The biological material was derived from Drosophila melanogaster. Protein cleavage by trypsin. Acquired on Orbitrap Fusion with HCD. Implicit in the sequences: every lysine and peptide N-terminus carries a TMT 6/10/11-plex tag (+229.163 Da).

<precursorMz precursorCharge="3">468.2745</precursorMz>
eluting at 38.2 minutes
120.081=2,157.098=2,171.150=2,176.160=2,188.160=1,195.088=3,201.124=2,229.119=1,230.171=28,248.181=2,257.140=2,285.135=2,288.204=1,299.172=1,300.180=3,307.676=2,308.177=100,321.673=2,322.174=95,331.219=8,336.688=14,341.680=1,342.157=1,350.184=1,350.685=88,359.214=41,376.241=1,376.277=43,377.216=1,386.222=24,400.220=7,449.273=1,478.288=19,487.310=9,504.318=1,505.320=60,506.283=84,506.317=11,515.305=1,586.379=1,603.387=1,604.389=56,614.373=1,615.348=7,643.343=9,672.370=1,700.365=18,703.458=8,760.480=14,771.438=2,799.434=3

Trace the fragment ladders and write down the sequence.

The uncharged mass of the precursor at m/z 468.2745 (3+) is 1401.802 Da.

y-ion series, C-terminus onward, starting at 19.018 (water plus a proton):
y1 376.277: +357.259 = K(+229.16)
y2 505.320: +129.043 = E
y3 604.389: +99.069 = V
y4 703.458: +99.069 = V
y5 760.480: +57.022 = G
Subtract the last y ion from the whole peptide (MH+): 642.33 = a gap, not read here

b fragments, read from the N-terminus, starting with one proton (1.007):
b1 359.214: +358.207 = E with the terminal +229.16
b2 506.283: +147.069 = F
b3 643.343: +137.060 = H
b4 700.365: +57.022 = G
b5 799.434: +99.069 = V
The last b ion falls 585.36 short of MH+ minus water, which corresponds to a gap, not read here

Answer: the peptide is EFHGVVEK, with calculated mass 1401.802 Da.

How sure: near certain, 99%
Peak annotations:
mz,ion
120.081,Imm-F
157.098,int. GV
195.088,int. HG
201.124,int. VE-28
229.119,int. VE
230.171,tag ion
257.140,int. FH-28
285.135,int. FH
322.174,b3^2
331.219,a1
341.680,b4-18^2
342.157,int. FHG
350.685,b4^2
359.214,b1
376.277,y1
400.220,b5^2
449.273,y6^2
478.288,a2
487.310,y2-18
505.320,y2
506.283,b2
586.379,y3-18
604.389,y3
615.348,a3
643.343,b3
672.370,a4
700.365,b4
703.458,y4
760.480,y5
771.438,a5
799.434,b5